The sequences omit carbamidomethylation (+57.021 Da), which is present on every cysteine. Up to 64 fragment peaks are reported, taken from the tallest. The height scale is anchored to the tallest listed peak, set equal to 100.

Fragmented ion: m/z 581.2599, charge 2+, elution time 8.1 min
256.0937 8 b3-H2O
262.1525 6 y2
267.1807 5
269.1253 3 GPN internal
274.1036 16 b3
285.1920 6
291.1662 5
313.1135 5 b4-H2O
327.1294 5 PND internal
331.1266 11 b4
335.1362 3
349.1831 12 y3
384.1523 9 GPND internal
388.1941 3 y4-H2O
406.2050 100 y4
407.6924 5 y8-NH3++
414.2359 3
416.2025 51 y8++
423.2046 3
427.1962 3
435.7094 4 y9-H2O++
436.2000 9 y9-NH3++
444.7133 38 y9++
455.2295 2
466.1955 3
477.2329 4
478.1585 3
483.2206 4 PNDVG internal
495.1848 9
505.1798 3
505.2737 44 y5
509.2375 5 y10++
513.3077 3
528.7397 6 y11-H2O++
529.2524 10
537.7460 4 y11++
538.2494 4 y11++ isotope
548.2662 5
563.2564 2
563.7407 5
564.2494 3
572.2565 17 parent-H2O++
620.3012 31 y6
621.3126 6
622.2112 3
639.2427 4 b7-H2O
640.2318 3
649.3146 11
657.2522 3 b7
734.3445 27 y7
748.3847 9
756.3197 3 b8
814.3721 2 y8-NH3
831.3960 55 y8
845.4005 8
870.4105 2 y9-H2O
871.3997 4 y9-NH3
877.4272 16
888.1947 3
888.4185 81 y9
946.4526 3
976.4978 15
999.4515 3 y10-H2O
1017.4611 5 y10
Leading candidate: SGEGPNDVGSSR 99%
Mods: none
Calculated mass: 1160.5058 Da
Error: -0.5 ppm
Explained intensity: 79%
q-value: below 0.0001
Order not fixed by the main ion series: S11-R12
Probable second peptide in the scan: GKVEVTAADGSK, charge 2, m/z 581.31; its peaks: b3 285.1920, y3 291.1662, b4 414.2359, y5 477.2329, b5 513.3077, y6 548.2662, y7 649.3146, y8 748.3847, y9 877.4272, y10 976.4978

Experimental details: Organism of origin: Myxococcus xanthus. Conditions of this sample: material: cells; treatment: biotin 100 µM and cephalexin 35 µg/ml; time: 4 h; medium: 1% CTT liquid medium; extract: streptavidin enrichment of biotinylated proteins, on-bead tryptic digest. The peptides come from proteins digested with trypsin. Mass spectrometer: Orbitrap Exploris 480. Fragmentation method: HCD.